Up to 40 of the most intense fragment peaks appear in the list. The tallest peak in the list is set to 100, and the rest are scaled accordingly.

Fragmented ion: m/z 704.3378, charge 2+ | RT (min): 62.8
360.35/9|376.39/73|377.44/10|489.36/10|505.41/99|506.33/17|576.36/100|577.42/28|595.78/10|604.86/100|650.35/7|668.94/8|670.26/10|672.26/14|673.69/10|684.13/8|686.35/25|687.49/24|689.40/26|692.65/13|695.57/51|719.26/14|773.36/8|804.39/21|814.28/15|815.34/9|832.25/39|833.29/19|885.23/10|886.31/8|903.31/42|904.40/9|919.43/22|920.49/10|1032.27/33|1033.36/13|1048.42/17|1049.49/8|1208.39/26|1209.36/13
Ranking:
1) AQC[+57.0215]EDDLAEK[+229.1629] | secure
Mods: carbamidomethylation on C3 and a TMT 6/10/11-plex tag on K10; Formula: C54[13C]4H95N14[15N]O23S; Intensity explained: 87%; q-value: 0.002; Protein's organism: Mus musculus
Peak assignments: y1 at 376.39 | y2 at 505.41 | y3 at 576.36 | y4 at 689.40 | y5 at 804.39 | y6 at 919.43 | y7 at 1048.42 | y8 at 1208.39 | y8(2+) at 604.86 | y9(2+) at 668.94 | b4 at 489.36 | b6 at 719.26 | b7 at 832.25 | b8 at 903.31 | b9 at 1032.27 | y4-NH3 at 672.26 | b7-H2O at 814.28 | b8-H2O at 885.23 | prec-H2O(2+) at 695.57 | y1+i at 377.44 | y2+i at 506.33 | y3+i at 577.42 | b7-H2O+i at 815.34 | b7+i at 833.29 | b8+i at 904.40 | y6+i at 920.49 | b9+i at 1033.36 | y7+i at 1049.49 | y8+i at 1209.36

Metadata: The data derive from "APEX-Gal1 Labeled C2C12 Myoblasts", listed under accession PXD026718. In terms of species, the sample is from Mus musculus. Proteins were subjected to digestion with trypsin. Spectra were recorded on Orbitrap Fusion using CID fragmentation. Fragment masses are of low resolution, good to about 0.5 m/z.